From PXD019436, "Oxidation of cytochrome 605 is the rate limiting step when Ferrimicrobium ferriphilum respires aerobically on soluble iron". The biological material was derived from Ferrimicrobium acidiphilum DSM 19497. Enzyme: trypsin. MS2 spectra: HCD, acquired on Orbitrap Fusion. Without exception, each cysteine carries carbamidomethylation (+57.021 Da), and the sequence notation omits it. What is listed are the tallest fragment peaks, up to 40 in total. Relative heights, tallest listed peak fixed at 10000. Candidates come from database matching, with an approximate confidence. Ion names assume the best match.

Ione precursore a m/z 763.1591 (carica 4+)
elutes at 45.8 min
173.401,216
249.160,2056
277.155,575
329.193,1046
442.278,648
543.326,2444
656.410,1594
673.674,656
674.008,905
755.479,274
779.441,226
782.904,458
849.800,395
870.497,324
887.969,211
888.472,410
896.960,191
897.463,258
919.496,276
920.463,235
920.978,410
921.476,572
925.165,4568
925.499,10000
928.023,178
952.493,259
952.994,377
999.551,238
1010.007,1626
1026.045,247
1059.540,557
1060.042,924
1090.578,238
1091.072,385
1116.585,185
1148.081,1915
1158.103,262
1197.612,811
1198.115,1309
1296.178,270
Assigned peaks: 329.193 y3, 442.278 y4, 543.326 y5, 656.410 y6, 755.479 y7, 870.497 y8, 999.551 y9, 849.800 y22+++, 925.165 y24+++, 277.155 b2, 920.978 b15++, 1026.045 b17++, 1148.081 b19++, 1197.612 b20++, 1296.178 b22-NH3++, 249.160 a2, 921.476 b15++ M+1, 925.499 y24+++ M+1, 1198.115 b20++ M+1
Sequences that fit: {"YIPEPDRPLDRPFLMPIEDVLTIPGR": "90%"}
Mods: none
Calculated mass: 3048.6107 Da
Share of listed intensity explained: 77%
Bond coverage: 10 of 25
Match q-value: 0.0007
Protein match: Elongation factor Tu (tuf, A0A0D8FWX0)
Position in protein: 200-225
Species: Ferrimicrobium acidiphilum
Observed mass: 3048.607 Da
Specificity: one end was not made by the enzyme
Residues whose order the peaks leave open: Y1-I2, P3-E4, P5-M15, P16-I17, P24-R26